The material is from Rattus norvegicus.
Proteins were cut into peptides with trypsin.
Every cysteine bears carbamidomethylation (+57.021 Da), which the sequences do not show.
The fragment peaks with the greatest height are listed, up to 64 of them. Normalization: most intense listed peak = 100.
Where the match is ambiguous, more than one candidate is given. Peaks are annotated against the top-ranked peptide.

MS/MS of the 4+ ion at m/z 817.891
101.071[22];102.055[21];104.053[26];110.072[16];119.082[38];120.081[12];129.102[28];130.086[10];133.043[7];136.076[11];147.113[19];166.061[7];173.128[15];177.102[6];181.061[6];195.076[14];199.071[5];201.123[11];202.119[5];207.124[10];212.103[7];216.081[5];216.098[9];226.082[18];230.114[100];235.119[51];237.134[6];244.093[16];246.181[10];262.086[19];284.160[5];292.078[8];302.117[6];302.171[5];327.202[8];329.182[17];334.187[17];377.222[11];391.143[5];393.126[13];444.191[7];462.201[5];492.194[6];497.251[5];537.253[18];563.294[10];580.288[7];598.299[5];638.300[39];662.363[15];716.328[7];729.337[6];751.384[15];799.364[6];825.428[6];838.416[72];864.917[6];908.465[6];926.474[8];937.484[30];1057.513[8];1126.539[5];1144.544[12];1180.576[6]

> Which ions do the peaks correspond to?
  101.071 Q immonium
  102.055 E immonium
  104.053 M immonium
  110.072 H immonium
  129.102 y1-H2O
  130.086 y1-NH3
  133.043 C(cam) immonium
  136.076 Y immonium
  147.113 y1
  173.128 int. SI-CO
  201.123 int. SI
  202.119 a2
  207.124 int. PH-CO
  212.103 b2-H2O
  216.098 int. NE-CO
  226.082 int. NE-H2O
  230.114 b2
  235.119 int. PH
  237.134 int. HV
  244.093 int. NE
  246.181 y2
  262.086 int. TC
  284.160 int. SIT-H2O
  292.078 int. CM
  302.171 int. SIT
  327.202 int. PTK
  329.182 b3
  334.187 int. VPH
  377.222 y3
  393.126 int. TCM
  462.201 int. SITC
  492.194 int. TCMV
  497.251 int. PHVY
  537.253 y4
  563.294 b5
  598.299 int. PHVYT
  638.300 y5
  662.363 b6
  716.328 int. PTKEEM
  729.337 int. PHVYTM
  751.384 y6
  825.428 b7
  838.416 y7
  864.917 b15^2
  908.465 b8-H2O
  926.474 b8
  937.484 y8
  1057.513 b9
  1126.539 b10-H2O
  1144.544 b10
  1180.576 y10

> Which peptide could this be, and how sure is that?
1) TQVPHVYTMSPTKEEMTQNEVSITCMVK - 0.99

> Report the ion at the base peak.
Assignment for m/z 230.114: b2, i.e. the first 2 residues (TQ), charge 1+.

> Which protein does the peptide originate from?
Ig gamma-1 chain C region (P20759), residues 222 to 249; it is shared, with other genes numbering 1.